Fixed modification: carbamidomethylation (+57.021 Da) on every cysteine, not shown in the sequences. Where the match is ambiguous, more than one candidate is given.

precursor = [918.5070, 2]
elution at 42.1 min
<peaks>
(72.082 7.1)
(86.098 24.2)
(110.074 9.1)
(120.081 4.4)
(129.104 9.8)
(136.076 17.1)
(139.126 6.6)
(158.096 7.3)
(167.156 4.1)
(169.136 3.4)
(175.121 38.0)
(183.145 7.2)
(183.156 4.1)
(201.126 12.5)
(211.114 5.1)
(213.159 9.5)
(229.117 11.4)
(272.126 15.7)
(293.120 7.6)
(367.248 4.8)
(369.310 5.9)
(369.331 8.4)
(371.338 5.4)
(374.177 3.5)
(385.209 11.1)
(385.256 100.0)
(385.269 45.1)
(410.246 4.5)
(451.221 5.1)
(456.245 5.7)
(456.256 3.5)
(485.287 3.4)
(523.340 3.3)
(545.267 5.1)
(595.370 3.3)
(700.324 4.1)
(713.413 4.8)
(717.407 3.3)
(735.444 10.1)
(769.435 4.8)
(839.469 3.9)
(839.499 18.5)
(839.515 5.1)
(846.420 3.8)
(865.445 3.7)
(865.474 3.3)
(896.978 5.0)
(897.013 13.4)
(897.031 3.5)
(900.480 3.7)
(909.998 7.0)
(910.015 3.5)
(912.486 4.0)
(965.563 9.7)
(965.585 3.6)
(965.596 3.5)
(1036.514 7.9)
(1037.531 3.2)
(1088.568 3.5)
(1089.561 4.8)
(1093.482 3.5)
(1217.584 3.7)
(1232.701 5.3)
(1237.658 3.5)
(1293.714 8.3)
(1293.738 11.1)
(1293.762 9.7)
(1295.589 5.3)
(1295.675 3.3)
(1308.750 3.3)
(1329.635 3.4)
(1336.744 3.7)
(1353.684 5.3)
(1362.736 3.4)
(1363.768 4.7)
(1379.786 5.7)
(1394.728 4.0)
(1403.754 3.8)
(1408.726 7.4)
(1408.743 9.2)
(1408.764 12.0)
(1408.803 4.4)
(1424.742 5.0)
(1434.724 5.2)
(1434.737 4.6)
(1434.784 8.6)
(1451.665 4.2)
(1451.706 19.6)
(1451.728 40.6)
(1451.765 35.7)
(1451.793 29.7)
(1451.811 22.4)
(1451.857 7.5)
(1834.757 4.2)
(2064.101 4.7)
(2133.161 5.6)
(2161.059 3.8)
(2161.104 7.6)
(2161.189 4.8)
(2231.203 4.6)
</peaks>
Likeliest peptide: [+43.0058]-DILAMGARPVAVVDPLR 65%
Observed mass: 1834.999 Da
Fragment matches:
immonium V 72.08
immonium L/I 86.10
y1 175.12
b2 272.13
y3-H2O 367.25
b3 385.21
y3 385.26
b4 456.25
y14-H2O²⁺ 717.41
y16²⁺ 839.50
precursor-NH3²⁺ 910.00
y9 965.59
y12-NH3 1232.70
b12 1237.66
a13 1308.75
b13 1336.74
y13-NH3 1363.77
b14-NH3 1434.74
y14-NH3 1434.78
b14 1451.77
y14 1451.81

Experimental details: Sample source (organism): Streptomyces globisporus. Streptomyces isolates from the rhizosphere of wild medicinal plants are screened for novel bioactive compounds, with shotgun proteomics used to support discovery and characterization. Isolates were grown in ISP-4 broth for three days and their intracellular proteins were profiled. Sample details: material: mycelium; setting: rhizosphere isolate of wild medicinal plants; medium: ISP-4 broth; time: 3 days growth; extract: intracellular proteins, tryptic digest. The peptides result from digestion with trypsin. Instrument of acquisition: TripleTOF 5600.